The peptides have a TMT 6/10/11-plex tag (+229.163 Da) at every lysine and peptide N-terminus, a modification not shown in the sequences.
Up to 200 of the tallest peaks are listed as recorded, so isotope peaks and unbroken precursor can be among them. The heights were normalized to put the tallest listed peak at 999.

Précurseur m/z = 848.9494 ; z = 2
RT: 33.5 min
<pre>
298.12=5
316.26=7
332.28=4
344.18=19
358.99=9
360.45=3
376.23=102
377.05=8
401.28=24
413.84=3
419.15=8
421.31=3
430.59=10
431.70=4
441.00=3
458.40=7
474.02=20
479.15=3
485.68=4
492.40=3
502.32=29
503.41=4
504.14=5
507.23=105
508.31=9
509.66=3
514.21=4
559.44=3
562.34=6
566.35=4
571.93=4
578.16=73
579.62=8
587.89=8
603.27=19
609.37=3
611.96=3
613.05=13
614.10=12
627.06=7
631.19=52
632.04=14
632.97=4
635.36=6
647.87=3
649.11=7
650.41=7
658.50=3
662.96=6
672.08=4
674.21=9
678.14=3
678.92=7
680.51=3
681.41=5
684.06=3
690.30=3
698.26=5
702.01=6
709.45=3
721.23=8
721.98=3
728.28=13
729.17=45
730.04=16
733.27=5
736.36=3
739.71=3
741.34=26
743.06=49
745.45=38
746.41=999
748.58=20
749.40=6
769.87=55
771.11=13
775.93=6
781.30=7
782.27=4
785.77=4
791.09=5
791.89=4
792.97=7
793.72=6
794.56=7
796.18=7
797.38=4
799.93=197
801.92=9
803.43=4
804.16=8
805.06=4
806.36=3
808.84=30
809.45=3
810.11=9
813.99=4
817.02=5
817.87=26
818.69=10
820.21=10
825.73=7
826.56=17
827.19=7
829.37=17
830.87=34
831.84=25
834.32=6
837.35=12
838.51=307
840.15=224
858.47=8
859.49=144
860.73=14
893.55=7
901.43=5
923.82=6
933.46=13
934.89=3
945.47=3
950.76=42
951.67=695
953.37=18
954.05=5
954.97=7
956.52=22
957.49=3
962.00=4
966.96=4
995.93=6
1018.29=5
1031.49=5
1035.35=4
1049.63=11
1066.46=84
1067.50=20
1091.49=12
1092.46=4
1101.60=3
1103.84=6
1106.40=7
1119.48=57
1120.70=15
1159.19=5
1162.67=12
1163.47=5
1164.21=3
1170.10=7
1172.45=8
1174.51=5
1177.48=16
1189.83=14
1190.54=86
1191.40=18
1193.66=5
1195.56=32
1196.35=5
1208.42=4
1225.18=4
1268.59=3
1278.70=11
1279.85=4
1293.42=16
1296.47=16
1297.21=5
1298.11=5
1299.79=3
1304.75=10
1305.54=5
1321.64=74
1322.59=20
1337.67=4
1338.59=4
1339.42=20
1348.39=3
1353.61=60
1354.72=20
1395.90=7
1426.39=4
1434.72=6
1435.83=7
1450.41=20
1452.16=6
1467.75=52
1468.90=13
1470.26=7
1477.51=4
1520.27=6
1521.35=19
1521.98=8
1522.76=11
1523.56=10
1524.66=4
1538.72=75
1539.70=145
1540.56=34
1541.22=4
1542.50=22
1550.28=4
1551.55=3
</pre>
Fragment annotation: 746.41 [b_5], 951.67 [y_6], 838.51 [y_5], 840.15 [parent-H2O²⁺], 859.49 [b_6], 507.23 [y_2], 376.23 [y_1], 1190.54 [b_9], 1066.46 [y_7], 1321.64 [b_10], 578.16 [y_3], 1353.61 [y_10], 1119.48 [b_8], 631.19 [b_4], 729.17 [b_5-NH3], 1195.56 [y_8], 502.32 [b_3], 741.34 [y_4], 401.28 [b_2], 956.52 [b_7], 1067.50 [y_7 isotope], 1354.72 [y_10 isotope], 1322.59 [b_10 isotope], 1191.40 [b_9 isotope], 730.04 [b_5-NH3 isotope], 632.04 [b_4 isotope], 508.31 [y_2 isotope], 377.05 [y_1 isotope], 503.41 [b_3 isotope], 957.49 [b_7 isotope]
Peptide: NGTEDLPYAMK (0.99)
Molecular formula: C69[13C]8H123N15[15N]2O23S | Precursor error: -3.8 ppm | Share of listed intensity explained: 64% | Bond coverage: 10 of 10 | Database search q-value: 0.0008 | Protein: Sterol-4-alpha-carboxylate 3-dehydrogenase, decarboxylating (NSDHL, Q15738) | Location: 157-167 | Taxon: Homo sapiens

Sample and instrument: The sample under study is from Homo sapiens. Conditions of this sample: material: nuclear lysate; extract: streptavidin enrichment of biotin-tagged chromatin proteins. Digestion enzyme: trypsin. Instrument: LTQ Orbitrap (fragmentation by CID). MS2 resolution: low (0.5 m/z tolerance).